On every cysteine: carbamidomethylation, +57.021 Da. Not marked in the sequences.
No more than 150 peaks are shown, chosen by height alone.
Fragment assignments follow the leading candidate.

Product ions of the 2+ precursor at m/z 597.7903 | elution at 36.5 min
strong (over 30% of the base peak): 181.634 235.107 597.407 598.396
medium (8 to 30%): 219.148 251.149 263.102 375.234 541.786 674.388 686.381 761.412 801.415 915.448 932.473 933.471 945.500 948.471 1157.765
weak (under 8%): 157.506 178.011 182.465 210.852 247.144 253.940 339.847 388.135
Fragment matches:
  235.11 a2
  263.10 b2
  375.23 y3
  761.41 y7
  915.45 y9-NH3
  932.47 y9
  933.47 y9 M+1
First choice: DFGNSDAISLR
Probability: 0.90
Monoisotopic mass: 1193.5677 Da
Precursor mass error: -1.4 ppm
Matched intensity: 24%
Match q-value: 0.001
Protein's organism: Saccharomyces cerevisiae
Precursor neutral mass: 1193.566 Da
Peptide ends: one end was not made by the enzyme
Residues the ladder does not order: D1-F2, G3-N4, S5-I8, S9-R11

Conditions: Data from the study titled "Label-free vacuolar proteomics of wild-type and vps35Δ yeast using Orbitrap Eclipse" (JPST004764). Species of origin: Saccharomyces cerevisiae. Recorded for this sample: strain: BY4741; material: isolated vacuoles; genotype: wild type; time: stationary phase. Proteins were cut into peptides with trypsin. These are HCD spectra acquired on Orbitrap Eclipse.